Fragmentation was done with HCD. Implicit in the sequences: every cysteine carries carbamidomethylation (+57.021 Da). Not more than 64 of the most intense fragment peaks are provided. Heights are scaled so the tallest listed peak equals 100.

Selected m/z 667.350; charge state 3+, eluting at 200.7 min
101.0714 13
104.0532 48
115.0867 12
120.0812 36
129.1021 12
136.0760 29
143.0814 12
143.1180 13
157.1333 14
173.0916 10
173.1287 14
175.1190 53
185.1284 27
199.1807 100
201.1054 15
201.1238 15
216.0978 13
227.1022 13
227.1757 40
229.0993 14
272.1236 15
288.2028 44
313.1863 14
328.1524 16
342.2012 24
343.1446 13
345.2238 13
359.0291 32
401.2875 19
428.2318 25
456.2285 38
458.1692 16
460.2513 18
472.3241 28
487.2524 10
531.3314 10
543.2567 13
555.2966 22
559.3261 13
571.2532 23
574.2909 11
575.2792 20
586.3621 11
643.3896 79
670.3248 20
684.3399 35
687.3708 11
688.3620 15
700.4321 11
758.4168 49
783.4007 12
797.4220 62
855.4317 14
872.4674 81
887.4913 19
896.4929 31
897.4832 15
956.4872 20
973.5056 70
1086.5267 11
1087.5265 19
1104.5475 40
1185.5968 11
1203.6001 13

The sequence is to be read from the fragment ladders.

At charge 3+, a precursor m/z of 667.350 gives a neutral mass of 1999.028 Da.

y ladder (C-terminus first), start = water + proton (19.018):
y1 175.1190: +156.1012 = R
y2 288.2028: +113.0838 = L/I
y3 401.2875: +113.0847 = L/I
y4 472.3241: +71.0366 = A
y5 586.3621: +114.0380 = N
y6 643.3896: +57.0275 = G
y7 758.4168: +115.0272 = D
y9 973.5056: +215.0888 = a mass that would fit N + T, or Q + S
y10 1104.5475: +131.0419 = M
The last y ion falls 895.49 short of MH+, which corresponds to unidentified residues

b ladder (N-terminus first), start = proton (1.007):
b2 227.1757: +226.1684 = a gap consistent with L/I + L/I
b3 342.2012: +115.0255 = D
b 684.3399: +342.1387 = unidentified residues
b 797.4220: +113.0821 = L/I
b 896.4929: +99.0709 = V

So far the sequence reads <226.1684>D<342.1387>LVM<215.0888>DGNALLR, with masses in place of the unread parts. L stands for leucine or isoleucine, which have the same mass.

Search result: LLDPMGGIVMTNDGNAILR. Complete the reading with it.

LL weighs 226.168, for the gap of 226.1684.
PMGG weighs 342.136, for the gap of 342.1387.
TN weighs 215.091, for the gap of 215.0888.
The whole peptide comes to 1999.023 Da, against 1999.028 measured.

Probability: 99%
Explained peaks: 104.0532 -> imm. M, 157.1333 -> internal AI-CO, 175.1190 -> y1, 185.1284 -> internal AI, 199.1807 -> a2, 201.1054 -> internal PM-CO, 216.0978 -> internal TN, 227.1757 -> b2, 229.0993 -> internal PM, 288.2028 -> y2, 342.2012 -> b3, 343.1446 -> internal PMGG, 401.2875 -> y3, 456.2285 -> internal PMGGI, 472.3241 -> y4, 487.2524 -> y9^2, 555.2966 -> internal PMGGIV, 586.3621 -> y5, 643.3896 -> y6, 684.3399 -> b7, 687.3708 -> y13^2, 758.4168 -> y7, 797.4220 -> b8, 855.4317 -> y8-NH3, 896.4929 -> b9, 956.4872 -> y9-NH3, 973.5056 -> y9, 1086.5267 -> y10-H2O, 1087.5265 -> y10-NH3, 1104.5475 -> y10, 1185.5968 -> y11-H2O